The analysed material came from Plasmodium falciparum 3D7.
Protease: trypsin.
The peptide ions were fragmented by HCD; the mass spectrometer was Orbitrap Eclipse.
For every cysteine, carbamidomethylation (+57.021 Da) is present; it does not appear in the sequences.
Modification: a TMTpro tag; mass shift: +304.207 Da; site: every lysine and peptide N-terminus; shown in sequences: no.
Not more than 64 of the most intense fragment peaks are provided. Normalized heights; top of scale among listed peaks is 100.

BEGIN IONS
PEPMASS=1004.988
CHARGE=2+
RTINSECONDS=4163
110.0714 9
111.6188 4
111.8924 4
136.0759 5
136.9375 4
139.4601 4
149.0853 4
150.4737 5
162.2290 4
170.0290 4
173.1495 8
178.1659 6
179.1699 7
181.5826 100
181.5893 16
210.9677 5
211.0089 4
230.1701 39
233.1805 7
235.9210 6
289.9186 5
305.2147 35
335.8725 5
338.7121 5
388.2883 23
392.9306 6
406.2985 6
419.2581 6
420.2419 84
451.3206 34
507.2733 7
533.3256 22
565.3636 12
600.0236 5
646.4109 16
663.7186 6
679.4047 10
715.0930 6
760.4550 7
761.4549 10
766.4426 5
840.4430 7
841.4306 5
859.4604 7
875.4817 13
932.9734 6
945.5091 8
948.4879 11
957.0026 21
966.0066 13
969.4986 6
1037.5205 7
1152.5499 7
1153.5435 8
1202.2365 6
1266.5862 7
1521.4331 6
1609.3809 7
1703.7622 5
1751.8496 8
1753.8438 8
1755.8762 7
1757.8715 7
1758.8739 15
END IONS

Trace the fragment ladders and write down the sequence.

For precursor m/z 1004.988 and charge 2+: neutral mass 2007.961 Da.

y series, read from the C-terminus, starting from water plus a proton (19.018):
y1 451.3206: +432.3028 = K(+304.21)
y2 565.3636: +114.0430 = N
y3 679.4047: +114.0411 = N
The whole peptide (MH+) lies 1329.56 above the last y ion, matching a gap of unknown composition

Series: b; read from: N-terminus; start: a proton (1.007):
b1 420.2419: +419.2346 = D with the terminal +304.21
b2 533.3256: +113.0837 = L/I
b3 646.4109: +113.0853 = L/I
b4 760.4550: +114.0441 = N
b5 875.4817: +115.0267 = D

b 875.4817 plus y 679.4047 differs from the neutral mass plus two protons by 455.09 = a gap of unknown composition

From these steps alone: DLLND<gap 455.09>NNK. Read L as L or I.

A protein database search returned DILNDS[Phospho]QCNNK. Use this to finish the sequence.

S[Phospho]QC[Carbamidomethyl] accounts for the 455.09 gap (calc. 455.088).
Whole peptide: calculated 2007.958 Da, measured 2007.961.

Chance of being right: 99%
Fragment annotation: 420.2419 b1, 305.2147 tag ion, 451.3206 y1, 533.3256 b2, 646.4109 b3, 875.4817 b5, 565.3636 y2, 679.4047 y3, 760.4550 b4